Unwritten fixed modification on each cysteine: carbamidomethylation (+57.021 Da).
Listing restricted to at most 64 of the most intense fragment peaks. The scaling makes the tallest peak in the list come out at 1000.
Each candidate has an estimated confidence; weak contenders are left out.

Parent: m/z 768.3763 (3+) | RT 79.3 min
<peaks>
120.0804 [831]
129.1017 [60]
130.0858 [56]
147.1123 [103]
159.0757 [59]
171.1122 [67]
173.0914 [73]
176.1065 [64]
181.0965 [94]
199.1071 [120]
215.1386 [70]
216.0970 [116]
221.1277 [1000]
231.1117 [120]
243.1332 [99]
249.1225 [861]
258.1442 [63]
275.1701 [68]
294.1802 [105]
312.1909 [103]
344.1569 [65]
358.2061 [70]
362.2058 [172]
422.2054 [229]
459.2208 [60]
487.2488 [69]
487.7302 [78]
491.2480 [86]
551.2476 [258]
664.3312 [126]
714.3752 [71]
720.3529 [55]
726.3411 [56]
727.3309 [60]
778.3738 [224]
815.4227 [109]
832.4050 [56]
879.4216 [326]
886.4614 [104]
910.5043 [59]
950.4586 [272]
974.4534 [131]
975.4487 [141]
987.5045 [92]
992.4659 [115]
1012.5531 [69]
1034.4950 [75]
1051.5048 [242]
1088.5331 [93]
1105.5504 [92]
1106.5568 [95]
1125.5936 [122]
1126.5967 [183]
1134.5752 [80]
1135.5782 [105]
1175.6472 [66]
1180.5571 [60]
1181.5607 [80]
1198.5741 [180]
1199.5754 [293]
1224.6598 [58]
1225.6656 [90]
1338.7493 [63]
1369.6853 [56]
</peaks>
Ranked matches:
1) TFIETGANTGIFTATNIEM[Oxidation]QK | 99%
Modifications: oxidation on M19
Chemical formula: C100H159N25O35S
Precursor mass error: -3.5 ppm
Matched intensity: 78%
Backbone bonds with an ion: 15 of 20
From protein: Uncharacterized protein (NVIE_016740, A0A060HS03)
Organism: Nitrososphaera viennensis
Stretches of unproven order: T1-F2, T5-A7, N8-G10
Peak annotations:
immonium F 120.08
y1-H2O 129.10
y1-NH3 130.09
y1 147.11
internal TG 159.08
internal GI 171.11
internal TA 173.09
internal IE-CO 215.14
internal NT 216.10
a2 221.13
b2-H2O 231.11
internal IE 243.13
b2 249.12
y2-NH3 258.14
y2 275.17
internal TGAN 344.16
y3-CH4SO 358.21
b3 362.21
y3 422.21
y4-CH4SO 487.25
b4 491.25
y4 551.25
y5 664.33
y6-CH4SO 714.38
b7 720.35
y6 778.37
y7-CH4SO 815.42
y7 879.42
y8-CH4SO 886.46
y8 950.46
b10-H2O 974.45
b10-H2O isotope 975.45
y9-CH4SO 987.50
b10 992.47
y9 1051.50
b11 1105.55
b11 isotope 1106.56
y10-CH4SO 1134.58
y10-CH4SO isotope 1135.58
y10-H2O 1180.56
y10-H2O isotope 1181.56
y10 1198.57

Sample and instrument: The specimen is from Nitrososphaera viennensis EN76. Experimental condition: strain: EN76; material: membrane protein complex (ammonia monooxygenase band); treatment: DSSO cross-linking; medium: freshwater medium with ammonium chloride and pyruvate, continuous culture; extract: DDM membrane extract, BN-PAGE band 7. The sample was digested using trypsin. Note that the data were acquired on Q Exactive HF with HCD fragmentation.